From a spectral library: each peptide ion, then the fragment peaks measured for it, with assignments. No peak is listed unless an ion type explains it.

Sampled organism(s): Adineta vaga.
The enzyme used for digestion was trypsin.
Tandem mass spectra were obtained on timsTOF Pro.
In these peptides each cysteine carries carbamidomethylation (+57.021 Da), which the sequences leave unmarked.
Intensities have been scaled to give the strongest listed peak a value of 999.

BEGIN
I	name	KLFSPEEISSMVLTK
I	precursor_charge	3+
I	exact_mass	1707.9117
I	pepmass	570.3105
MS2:
248.160 98 "y(2)"
318.146 88 "internal SMV"
361.246 265 "y(3)"
460.310 154 "y(4)"
476.289 361 "b(4)"
573.340 133 "b(5)"
591.354 204 "y(5)"
678.386 446 "y(6)"
702.378 568 "b(6)"
765.419 999 "y(7)"
803.427 75 "a(7)"
831.426 790 "b(7)"
878.501 316 "y(8)"
END
Reliability: 0.99

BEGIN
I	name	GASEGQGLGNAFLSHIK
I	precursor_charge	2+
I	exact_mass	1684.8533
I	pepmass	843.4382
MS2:
327.129 137 "b(4)-H2O"
384.150 159 "b(5)-H2O"
397.257 194 "y(3)"
402.163 133 "b(5)"
484.289 502 "y(4)"
512.212 184 "b(6)-H2O"
513.200 148 "b(6)-NH3"
530.222 232 "b(6)"
569.229 120 "b(7)-H2O"
587.244 124 "b(7)"
597.375 309 "y(5)"
634.347 129 "y(12)-NH3^2"
662.857 200 "y(13)-NH3^2"
671.370 408 "y(13)^2"
672.331 224 "a(8)"
682.316 277 "b(8)-H2O"
683.305 234 "b(8)-NH3"
700.328 382 "b(8)"
727.372 151 "y(14)-NH3^2"
735.890 277 "y(14)^2"
744.443 356 "y(6)"
779.405 382 "y(15)^2"
815.479 319 "y(7)"
834.430 296 "p-H2O^2"
834.927 599 "p-NH3^2"
929.520 269 "y(8)"
986.543 999 "y(9)"
1099.627 196 "y(10)"
1156.647 442 "y(11)"
1157.648 568 "y(11) isotope"
1341.725 160 "y(13)"
END
Reliability: 0.99